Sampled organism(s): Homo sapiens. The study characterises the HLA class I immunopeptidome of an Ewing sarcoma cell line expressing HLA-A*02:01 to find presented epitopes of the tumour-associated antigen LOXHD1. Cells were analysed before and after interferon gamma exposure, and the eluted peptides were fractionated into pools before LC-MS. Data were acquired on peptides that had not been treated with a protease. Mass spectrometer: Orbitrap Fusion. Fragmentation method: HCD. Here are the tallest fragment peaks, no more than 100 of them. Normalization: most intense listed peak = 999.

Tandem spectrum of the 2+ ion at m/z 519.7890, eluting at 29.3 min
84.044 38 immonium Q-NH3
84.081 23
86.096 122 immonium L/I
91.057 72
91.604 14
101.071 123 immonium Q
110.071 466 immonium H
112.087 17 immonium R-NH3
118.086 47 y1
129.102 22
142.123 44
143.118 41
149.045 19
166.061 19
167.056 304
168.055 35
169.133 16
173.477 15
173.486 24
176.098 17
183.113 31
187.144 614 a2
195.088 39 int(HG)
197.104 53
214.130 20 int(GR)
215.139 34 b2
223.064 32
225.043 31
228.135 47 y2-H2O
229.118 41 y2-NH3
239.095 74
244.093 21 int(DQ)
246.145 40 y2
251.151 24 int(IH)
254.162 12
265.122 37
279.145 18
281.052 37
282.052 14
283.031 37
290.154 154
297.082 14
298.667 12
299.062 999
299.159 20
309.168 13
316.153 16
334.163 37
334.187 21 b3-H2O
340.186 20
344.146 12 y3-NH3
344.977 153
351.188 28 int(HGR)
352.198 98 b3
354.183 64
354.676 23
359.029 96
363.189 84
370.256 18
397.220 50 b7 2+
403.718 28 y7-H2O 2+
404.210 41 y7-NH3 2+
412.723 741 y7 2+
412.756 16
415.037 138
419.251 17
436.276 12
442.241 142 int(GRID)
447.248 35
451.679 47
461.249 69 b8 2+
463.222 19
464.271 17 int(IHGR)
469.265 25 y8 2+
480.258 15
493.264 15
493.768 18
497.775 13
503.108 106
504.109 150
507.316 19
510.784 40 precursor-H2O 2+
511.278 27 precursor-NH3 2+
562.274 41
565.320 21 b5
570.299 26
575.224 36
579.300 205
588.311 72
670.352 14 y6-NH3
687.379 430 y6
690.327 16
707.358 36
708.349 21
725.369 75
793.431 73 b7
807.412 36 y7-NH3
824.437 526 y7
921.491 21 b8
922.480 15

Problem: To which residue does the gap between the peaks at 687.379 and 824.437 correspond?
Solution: The interval measures 137.058 and matches histidine (H), residue mass 137.059.

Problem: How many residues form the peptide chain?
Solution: It has 9 residues.

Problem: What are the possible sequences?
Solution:
1) TIHGRIDQV | 99%